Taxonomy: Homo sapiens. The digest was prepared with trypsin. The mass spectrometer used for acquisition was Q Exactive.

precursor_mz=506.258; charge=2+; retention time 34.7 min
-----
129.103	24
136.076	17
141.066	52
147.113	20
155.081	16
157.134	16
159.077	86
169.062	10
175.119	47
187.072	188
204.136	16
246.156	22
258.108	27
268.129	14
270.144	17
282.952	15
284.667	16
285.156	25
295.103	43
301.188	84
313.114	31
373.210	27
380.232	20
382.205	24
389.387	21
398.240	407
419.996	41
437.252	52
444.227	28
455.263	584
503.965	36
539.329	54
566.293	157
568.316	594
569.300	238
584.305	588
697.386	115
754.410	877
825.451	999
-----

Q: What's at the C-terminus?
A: K, lysine.

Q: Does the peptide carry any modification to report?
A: No reportable modification.

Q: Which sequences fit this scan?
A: GEAGLEGPPGK 99%

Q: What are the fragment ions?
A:
| m/z | ion |
|---|---|
| 825.45 | y(9) |
| 754.41 | y(8) |
| 584.31 | y(6) |
| 455.26 | y(5) |
| 398.24 | y(4) |
| 187.07 | b(2) |
| 566.29 | y(6)-H2O |
| 697.39 | y(7) |
| 159.08 | a(2) |
| 301.19 | y(3) |
| 258.11 | b(3) |
| 129.10 | y(1)-H2O |
| 380.23 | y(4)-H2O |
| 147.11 | y(1) |
| 204.14 | y(2) |
| 155.08 | int GP |
| 169.06 | b(2)-H2O |

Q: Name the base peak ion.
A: At m/z 825.451 the ion is y(9), which denotes the last 9 residues (AGLEGPPGK), charge 1+.

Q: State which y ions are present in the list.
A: y1, y2, y3, y4, y5, y6, y7, y8 and y9.

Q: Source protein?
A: Collagen alpha-1(V) chain (COL5A1, P20908), residues 1411 to 1421.